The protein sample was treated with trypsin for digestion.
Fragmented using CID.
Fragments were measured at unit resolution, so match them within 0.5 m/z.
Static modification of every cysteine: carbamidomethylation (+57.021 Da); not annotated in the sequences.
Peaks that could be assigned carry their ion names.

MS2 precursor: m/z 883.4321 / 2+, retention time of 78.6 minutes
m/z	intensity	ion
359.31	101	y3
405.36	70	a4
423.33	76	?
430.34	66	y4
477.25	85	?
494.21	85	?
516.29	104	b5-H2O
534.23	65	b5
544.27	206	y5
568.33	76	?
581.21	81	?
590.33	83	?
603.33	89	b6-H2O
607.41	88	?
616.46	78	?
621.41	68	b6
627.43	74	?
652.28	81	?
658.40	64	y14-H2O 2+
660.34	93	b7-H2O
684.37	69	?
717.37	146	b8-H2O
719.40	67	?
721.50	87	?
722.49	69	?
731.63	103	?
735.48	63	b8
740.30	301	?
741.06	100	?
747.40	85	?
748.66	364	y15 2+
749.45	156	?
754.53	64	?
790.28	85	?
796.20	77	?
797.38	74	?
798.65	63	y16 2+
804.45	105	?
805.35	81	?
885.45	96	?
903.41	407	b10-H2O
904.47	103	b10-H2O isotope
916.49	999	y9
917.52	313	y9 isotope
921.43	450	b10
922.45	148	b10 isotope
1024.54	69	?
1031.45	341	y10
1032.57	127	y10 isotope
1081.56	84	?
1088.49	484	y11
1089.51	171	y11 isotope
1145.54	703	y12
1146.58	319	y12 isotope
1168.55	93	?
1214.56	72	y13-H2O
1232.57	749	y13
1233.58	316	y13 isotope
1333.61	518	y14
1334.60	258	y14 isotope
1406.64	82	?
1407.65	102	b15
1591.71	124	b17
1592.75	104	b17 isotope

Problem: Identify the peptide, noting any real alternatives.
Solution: IGVYTSGGDAPGM[Oxidation]NAAIR
Reliability: 98%

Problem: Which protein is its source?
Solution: ATP-dependent 6-phosphofructokinase (pfkA, A0A1Z3N4X1, Bdellovibrio bacteriovorus), residues 11 to 28.

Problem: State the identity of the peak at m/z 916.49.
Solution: That peak, m/z 916.49, is y9: the last 9 residues (APGMNAAIR), charge 1+.